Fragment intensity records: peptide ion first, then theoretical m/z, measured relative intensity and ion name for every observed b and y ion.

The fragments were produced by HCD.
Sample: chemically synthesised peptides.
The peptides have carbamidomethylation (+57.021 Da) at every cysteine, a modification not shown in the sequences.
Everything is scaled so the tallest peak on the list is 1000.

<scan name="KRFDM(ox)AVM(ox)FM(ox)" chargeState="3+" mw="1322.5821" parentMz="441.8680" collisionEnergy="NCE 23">
<data>
<peak mass="166.053" h="720" ann="y1"/>
<peak mass="274.153" h="70" ann="b4²⁺"/>
<peak mass="313.122" h="350" ann="y2"/>
<peak mass="383.189" h="40" ann="b6²⁺"/>
<peak mass="432.723" h="250" ann="b7²⁺"/>
<peak mass="460.157" h="50" ann="y3"/>
<peak mass="506.241" h="1000" ann="b8²⁺"/>
<peak mass="547.299" h="30" ann="b4"/>
<peak mass="559.225" h="20" ann="y4"/>
<peak mass="579.775" h="830" ann="b9²⁺"/>
<peak mass="630.263" h="10" ann="y5"/>
<peak mass="694.334" h="10" ann="b5"/>
<peak mass="864.440" h="40" ann="b7"/>
<peak mass="1011.475" h="30" ann="b8"/>
</data>
</scan>

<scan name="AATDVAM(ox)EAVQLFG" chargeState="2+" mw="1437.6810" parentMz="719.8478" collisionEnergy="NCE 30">
<data>
<peak mass="223.108" h="1000" ann="y2"/>
<peak mass="336.192" h="130" ann="y3"/>
<peak mass="359.156" h="120" ann="b4"/>
<peak mass="458.225" h="140" ann="b5"/>
<peak mass="529.262" h="70" ann="b6"/>
<peak mass="676.297" h="100" ann="b7"/>
<peak mass="805.340" h="260" ann="b8"/>
<peak mass="876.377" h="670" ann="b9"/>
<peak mass="975.445" h="490" ann="b10"/>
<peak mass="1103.504" h="390" ann="b11"/>
<peak mass="1216.588" h="110" ann="b12"/>
</data>
</scan>

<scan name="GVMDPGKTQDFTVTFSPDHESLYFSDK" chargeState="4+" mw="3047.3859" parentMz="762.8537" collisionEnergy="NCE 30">
<data>
<peak mass="147.113" h="333" ann="y1"/>
<peak mass="157.097" h="708" ann="b2"/>
<peak mass="262.140" h="188" ann="y2"/>
<peak mass="288.138" h="188" ann="b3"/>
<peak mass="349.172" h="354" ann="y3"/>
<peak mass="403.165" h="292" ann="b4"/>
<peak mass="496.240" h="292" ann="y4"/>
<peak mass="515.237" h="42" ann="b10²⁺"/>
<peak mass="563.264" h="250" ann="y9²⁺"/>
<peak mass="659.304" h="188" ann="y5"/>
<peak mass="669.304" h="688" ann="y11²⁺"/>
<peak mass="685.334" h="42" ann="b7"/>
<peak mass="712.820" h="667" ann="y12²⁺"/>
<peak mass="739.353" h="62" ann="b14²⁺"/>
<peak mass="772.388" h="104" ann="y6"/>
<peak mass="786.354" h="458" ann="y13²⁺"/>
<peak mass="836.878" h="750" ann="y14²⁺"/>
<peak mass="850.399" h="125" ann="y22³⁺"/>
<peak mass="859.420" h="312" ann="y7"/>
<peak mass="882.750" h="1000" ann="y23³⁺"/>
<peak mass="886.412" h="458" ann="y15²⁺"/>
<peak mass="914.440" h="146" ann="b9"/>
<peak mass="936.936" h="208" ann="y16²⁺"/>
<peak mass="964.773" h="104" ann="y25³⁺"/>
<peak mass="988.462" h="188" ann="y8"/>
<peak mass="1010.470" h="104" ann="y17²⁺"/>
<peak mass="1029.467" h="188" ann="b10"/>
<peak mass="1067.984" h="83" ann="y18²⁺"/>
<peak mass="1125.521" h="167" ann="y9"/>
<peak mass="1182.537" h="167" ann="y20²⁺"/>
<peak mass="1240.548" h="104" ann="y10"/>
<peak mass="1337.601" h="354" ann="y11"/>
<peak mass="1424.633" h="167" ann="y12"/>
</data>
</scan>

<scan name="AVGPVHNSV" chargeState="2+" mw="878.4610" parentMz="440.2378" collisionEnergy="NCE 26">
<data>
<peak mass="118.086" h="30" ann="y1"/>
<peak mass="171.113" h="360" ann="b2"/>
<peak mass="205.118" h="20" ann="y2"/>
<peak mass="228.134" h="60" ann="b3"/>
<peak mass="326.674" h="80" ann="y6²⁺"/>
<peak mass="355.185" h="220" ann="y7²⁺"/>
<peak mass="404.719" h="70" ann="y8²⁺"/>
<peak mass="456.220" h="180" ann="y4"/>
<peak mass="555.289" h="40" ann="y5"/>
<peak mass="652.341" h="110" ann="y6"/>
<peak mass="675.357" h="10" ann="b7"/>
<peak mass="709.363" h="1000" ann="y7"/>
<peak mass="762.389" h="20" ann="b8"/>
<peak mass="808.431" h="20" ann="y8"/>
</data>
</scan>